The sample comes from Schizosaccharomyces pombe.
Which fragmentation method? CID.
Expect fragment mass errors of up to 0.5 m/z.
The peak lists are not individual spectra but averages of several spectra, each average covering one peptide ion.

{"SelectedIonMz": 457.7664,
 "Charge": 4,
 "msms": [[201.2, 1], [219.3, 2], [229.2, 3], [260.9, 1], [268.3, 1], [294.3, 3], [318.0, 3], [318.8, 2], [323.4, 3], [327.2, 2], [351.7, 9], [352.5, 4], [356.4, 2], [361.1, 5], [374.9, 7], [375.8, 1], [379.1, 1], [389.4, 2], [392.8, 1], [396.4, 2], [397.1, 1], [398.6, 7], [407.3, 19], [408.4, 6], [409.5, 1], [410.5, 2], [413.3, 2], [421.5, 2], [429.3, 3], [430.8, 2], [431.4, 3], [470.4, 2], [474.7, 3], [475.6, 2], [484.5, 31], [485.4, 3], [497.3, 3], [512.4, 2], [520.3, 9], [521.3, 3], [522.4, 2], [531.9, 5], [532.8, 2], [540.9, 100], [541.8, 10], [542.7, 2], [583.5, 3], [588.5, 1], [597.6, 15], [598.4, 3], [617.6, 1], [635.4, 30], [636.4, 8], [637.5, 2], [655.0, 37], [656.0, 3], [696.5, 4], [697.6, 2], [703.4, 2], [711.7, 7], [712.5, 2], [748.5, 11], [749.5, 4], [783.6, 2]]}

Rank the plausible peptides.
NSRIPRNELLDILFK (0.99)

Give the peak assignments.
294.3 = y2 | 407.3 = y3 | 408.4 = y3 M+1 | 484.5 = b8(2+) | 520.3 = y4 | 521.3 = y4 M+1 | 540.9 = b9(2+) | 597.6 = b10(2+) | 635.4 = y5 | 636.4 = y5 M+1 | 655.0 = b11(2+) | 748.5 = y6 | 749.5 = y6 M+1

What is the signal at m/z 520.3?
The peak at m/z 520.3 is the ion y4, which here means the last 4 residues (ILFK), charge 1+.